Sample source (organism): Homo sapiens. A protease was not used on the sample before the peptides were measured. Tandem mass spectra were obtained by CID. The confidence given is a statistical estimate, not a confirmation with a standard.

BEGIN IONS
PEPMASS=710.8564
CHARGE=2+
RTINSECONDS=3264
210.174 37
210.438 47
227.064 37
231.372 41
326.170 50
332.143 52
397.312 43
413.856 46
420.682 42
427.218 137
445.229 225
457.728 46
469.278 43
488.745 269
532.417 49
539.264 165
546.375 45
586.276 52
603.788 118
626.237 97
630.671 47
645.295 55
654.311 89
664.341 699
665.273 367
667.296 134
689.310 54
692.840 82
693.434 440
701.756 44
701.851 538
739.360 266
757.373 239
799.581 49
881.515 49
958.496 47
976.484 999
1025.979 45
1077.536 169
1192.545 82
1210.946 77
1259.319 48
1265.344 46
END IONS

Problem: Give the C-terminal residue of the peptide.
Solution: Residue: leucine or isoleucine (L/I).

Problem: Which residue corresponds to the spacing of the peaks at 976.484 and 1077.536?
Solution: The gap amounts to 101.052; the matching residue is threonine (T) at residue mass 101.048.

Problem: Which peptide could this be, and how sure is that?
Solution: ITETPSQPNSHPI - high

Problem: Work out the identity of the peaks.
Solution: {"y6": 664.341, "y9": 976.484, "y9^2": 488.745, "y10": 1077.536, "y10^2": 539.264, "y11^2": 603.788, "y12^2": 654.311, "b4": 445.229, "b7": 757.373, "b11": 1192.545, "b3-H2O": 326.170, "b4-H2O": 427.218, "b7-H2O": 739.360, "precursor-H2O^2": 701.851, "int. TET": 332.143}

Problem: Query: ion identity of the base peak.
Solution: The peak at m/z 976.484 belongs to y9, i.e. the last 9 residues (PSQPNSHPI), charge 1+.

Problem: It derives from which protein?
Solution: Fibronectin (FN1, P02751), residues 616 to 628.

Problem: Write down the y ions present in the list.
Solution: y6, y9, y10, y11 and y12.

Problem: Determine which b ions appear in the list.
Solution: b4, b7 and b11.